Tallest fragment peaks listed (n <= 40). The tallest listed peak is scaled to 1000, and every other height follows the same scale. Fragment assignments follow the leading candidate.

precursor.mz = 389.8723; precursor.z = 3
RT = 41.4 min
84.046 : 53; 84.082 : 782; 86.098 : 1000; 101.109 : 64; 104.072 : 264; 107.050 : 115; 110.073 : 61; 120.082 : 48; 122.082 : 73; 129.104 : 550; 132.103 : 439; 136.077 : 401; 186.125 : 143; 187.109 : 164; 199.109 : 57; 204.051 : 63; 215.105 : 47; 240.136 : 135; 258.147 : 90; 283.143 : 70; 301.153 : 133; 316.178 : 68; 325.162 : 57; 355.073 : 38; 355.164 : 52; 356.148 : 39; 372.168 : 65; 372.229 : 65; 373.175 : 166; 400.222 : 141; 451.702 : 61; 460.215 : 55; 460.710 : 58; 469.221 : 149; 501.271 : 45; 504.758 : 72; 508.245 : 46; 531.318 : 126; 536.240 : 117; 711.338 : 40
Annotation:
132.103,y1
531.318,y5
258.147,b2
373.175,b3
536.240,b4
469.221,b8(2+)
240.136,b2-H2O
355.164,b3-H2O
356.148,b3-NH3
460.215,b8-H2O(2+)
460.710,b8-NH3(2+)
101.109,a1
508.245,a4
186.125,int GK
187.109,int DV-CO
215.105,int DV
301.153,int GKD
400.222,int GKDV
84.046,imm E-H2O
84.082,imm K-NH3
86.098,imm L/I
136.077,imm Y
Match: KEDYTGKDVL, near certain
Chemical formula: C51H82N12O19 | Theoretical neutral mass: 1166.5819 Da | Cleavages seen: 6 of 9 | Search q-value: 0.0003 | From protein: Spermine synthase (SMS, P52788) | Protein positions: 186-195 | Observed mass: 1166.595 Da

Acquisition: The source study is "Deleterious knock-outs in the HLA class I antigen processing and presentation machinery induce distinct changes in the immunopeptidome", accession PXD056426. The sample was obtained from Homo sapiens. The sample: strain: HAP1; material: cultured cells; extract: HLA class I immunopeptides (W6/32 immunoprecipitation). No protease was used to prepare these peptides. Acquisition: HCD on Q Exactive HF.